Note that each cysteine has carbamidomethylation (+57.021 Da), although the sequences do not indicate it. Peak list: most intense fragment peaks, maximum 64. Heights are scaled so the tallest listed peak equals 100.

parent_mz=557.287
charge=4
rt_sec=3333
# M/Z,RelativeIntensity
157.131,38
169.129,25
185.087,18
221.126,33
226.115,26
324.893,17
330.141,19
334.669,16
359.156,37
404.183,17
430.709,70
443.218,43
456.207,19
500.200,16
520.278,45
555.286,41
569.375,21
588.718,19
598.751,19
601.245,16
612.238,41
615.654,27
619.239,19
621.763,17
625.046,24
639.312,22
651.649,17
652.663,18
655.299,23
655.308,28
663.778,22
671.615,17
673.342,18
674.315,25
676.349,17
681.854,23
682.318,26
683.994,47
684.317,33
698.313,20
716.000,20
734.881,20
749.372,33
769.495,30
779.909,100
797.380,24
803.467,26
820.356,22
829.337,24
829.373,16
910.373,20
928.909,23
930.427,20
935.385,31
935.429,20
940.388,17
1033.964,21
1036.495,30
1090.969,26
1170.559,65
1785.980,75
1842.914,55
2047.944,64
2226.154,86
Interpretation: SNQLPQPVVNIGMVGHVDHGK
How sure: 90%
Modified residues: none
Molecular formula: C96H156N30O29S
Matched intensity: 23%
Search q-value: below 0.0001
Observed mass: 2225.119 Da
Residues whose order the peaks leave open: S1-Q3, P5-Q6, P7-V8, V9-I11, G12-V14, G15-H16, V17-K21
Peak identities: {"779.909": "y15++", "2226.154": "precursor", "520.278": "y15+++", "443.218": "b4", "555.286": "y5", "749.372": "y7", "1036.495": "y10", "681.854": "y13++", "330.141": "b3", "673.342": "y13-NH3++"}

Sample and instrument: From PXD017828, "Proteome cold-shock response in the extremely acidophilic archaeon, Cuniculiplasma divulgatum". Species: Cuniculiplasma divulgatum. Recorded for this sample: strain: S5 (JCM 30642T); material: cells; medium: modified DSMZ medium 88. Peptides were produced with trypsin as the protease.